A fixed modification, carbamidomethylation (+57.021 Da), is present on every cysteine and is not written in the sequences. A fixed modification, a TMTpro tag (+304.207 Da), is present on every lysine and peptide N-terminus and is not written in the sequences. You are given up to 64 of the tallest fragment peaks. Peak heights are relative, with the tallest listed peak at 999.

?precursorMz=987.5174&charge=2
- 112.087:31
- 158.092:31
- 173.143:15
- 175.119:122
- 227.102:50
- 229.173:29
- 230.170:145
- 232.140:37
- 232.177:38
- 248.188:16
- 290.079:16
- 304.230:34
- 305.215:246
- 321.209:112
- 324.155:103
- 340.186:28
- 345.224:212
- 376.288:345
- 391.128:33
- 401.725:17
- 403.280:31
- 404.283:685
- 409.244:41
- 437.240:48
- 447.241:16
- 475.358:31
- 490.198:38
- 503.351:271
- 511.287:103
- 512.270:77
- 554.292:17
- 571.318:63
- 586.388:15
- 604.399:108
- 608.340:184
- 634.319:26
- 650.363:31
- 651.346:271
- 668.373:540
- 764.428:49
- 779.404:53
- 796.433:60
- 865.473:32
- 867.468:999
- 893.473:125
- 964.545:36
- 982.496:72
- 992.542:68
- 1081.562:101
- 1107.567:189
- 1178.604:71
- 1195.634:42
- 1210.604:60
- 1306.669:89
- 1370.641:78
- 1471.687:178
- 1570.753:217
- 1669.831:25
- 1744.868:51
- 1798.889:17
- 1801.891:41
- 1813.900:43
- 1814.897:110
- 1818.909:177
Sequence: VVTCEVDAQPPELGR, 99%
Mods: only the fixed ones | Theoretical neutral mass: 1973.0213 Da | Share of listed intensity explained: 81% | Bond coverage: 13 of 14 | Protein: Catechol O-methyltransferase domain-containing protein 1 (COMTD1, Q86VU5) | Position in protein: 130-144
Peaks accounted for:
  112.087 R-17 immonium
  158.092 y1-17
  175.119 y1
  227.102 int PE
  232.140 y2
  290.079 int CE
  305.215 intact tag
  324.155 int PPE
  340.186 int PEL
  345.224 y3
  376.288 a1
  391.128 int TCE
  404.283 b1
  437.240 int PPEL
  475.358 a2
  490.198 int VTCE
  503.351 b2
  554.292 y5-17
  571.318 y5
  586.388 b3-18
  604.399 b3
  650.363 y6-18
  651.346 y6-17
  668.373 y6
  764.428 b4
  779.404 y7-17
  796.433 y7
  865.473 a5
  867.468 y8
  893.473 b5
  964.545 a6
  982.496 y9
  992.542 b6
  1081.562 y10
  1107.567 b7
  1178.604 b8
  1210.604 y11
  1306.669 b9
  1370.641 y12
  1471.687 y13
  1570.753 y14

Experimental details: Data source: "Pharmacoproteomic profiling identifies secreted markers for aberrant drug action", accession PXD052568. Source organism: Homo sapiens. Sample details: strain: HepaRG. Digest: trypsin.